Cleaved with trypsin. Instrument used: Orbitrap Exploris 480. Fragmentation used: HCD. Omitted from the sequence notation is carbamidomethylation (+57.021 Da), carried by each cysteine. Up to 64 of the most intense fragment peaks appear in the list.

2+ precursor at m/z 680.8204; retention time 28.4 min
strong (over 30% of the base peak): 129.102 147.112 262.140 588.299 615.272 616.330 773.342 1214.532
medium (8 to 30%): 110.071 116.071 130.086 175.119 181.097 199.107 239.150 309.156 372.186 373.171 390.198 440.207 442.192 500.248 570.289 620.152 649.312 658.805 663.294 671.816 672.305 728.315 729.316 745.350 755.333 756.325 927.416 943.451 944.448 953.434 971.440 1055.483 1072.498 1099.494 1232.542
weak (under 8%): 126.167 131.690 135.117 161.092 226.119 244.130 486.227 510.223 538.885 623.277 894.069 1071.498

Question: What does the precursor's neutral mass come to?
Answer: From (m/z − 1.00728) × 2 we get 1359.626 Da.

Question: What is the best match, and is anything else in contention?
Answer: VREDDGTPTQDK
Chance of being right: 99%
Competing matches: n/a

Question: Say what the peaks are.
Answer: 129.102 y1-H2O | 130.086 y1-NH3 | 147.112 y1 | 181.097 TP-H2O internal | 199.107 TP internal | 239.150 b2-NH3 | 244.130 y2-H2O | 262.140 y2 | 372.186 y3-H2O | 373.171 y3-NH3 | 390.198 y3 | 442.192 PTQD internal | 486.227 b9++ | 500.248 b4 | 570.289 y5-H2O | 588.299 y5 | 615.272 b5 | 671.816 precursor-H2O++ | 672.305 b6 | 745.350 a7 | 755.333 b7-H2O | 756.325 b7-NH3 | 773.342 b7 | 943.451 a9 | 953.434 b9-H2O | 971.440 b9 | 1099.494 b10 | 1214.532 b11